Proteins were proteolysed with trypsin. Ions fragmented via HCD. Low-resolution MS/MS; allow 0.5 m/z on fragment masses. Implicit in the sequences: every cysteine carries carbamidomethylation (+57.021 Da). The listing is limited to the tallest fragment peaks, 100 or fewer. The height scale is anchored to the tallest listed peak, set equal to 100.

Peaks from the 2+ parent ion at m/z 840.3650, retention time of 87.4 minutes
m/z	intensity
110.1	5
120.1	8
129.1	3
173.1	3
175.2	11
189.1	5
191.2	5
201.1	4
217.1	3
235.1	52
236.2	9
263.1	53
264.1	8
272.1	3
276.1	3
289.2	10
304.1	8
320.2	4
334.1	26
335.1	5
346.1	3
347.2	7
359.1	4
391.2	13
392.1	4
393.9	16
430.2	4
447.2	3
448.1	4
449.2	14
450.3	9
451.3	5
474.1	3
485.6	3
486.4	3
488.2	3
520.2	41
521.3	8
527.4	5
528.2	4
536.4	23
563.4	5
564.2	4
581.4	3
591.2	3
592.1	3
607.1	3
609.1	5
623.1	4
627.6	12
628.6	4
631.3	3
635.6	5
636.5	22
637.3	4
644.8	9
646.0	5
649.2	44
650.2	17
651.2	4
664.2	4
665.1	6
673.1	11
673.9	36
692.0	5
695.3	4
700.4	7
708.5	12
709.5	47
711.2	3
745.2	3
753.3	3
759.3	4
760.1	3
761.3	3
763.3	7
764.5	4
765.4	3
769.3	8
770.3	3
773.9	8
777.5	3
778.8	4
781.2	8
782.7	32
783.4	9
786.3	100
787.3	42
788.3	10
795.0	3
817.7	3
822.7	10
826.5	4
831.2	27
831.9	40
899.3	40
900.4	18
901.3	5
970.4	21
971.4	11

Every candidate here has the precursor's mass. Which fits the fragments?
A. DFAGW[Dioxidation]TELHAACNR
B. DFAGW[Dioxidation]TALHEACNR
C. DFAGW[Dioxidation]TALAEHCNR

Pick B, DFAGW[Dioxidation]TALHEACNR. Matched b and y ion counts: 17 for A, 21 for B and 19 for C.

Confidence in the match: 0.90
Marked peaks: 110.1 -> imm. H; 120.1 -> imm. F; 175.2 -> y1; 235.1 -> a2; 263.1 -> b2; 272.1 -> y2-NH3; 289.2 -> y2; 334.1 -> b3; 391.2 -> b4; 392.1 -> b4 iso1; 449.2 -> y3; 520.2 -> y4; 521.3 -> y4 iso1; 536.4 -> y9++; 591.2 -> b5-H2O; 609.1 -> b5; 636.5 -> y10-H2O++; 649.2 -> y5; 650.2 -> y5 iso1; 673.9 -> y11++; 709.5 -> y12++; 763.3 -> b7-H2O; 769.3 -> y6-NH3; 770.3 -> y6-NH3 iso1; 781.2 -> b7; 782.7 -> y13++; 786.3 -> y6; 787.3 -> y6 iso1; 831.2 -> parent-H2O++; 899.3 -> y7; 900.4 -> y7 iso1; 970.4 -> y8; 971.4 -> y8 iso1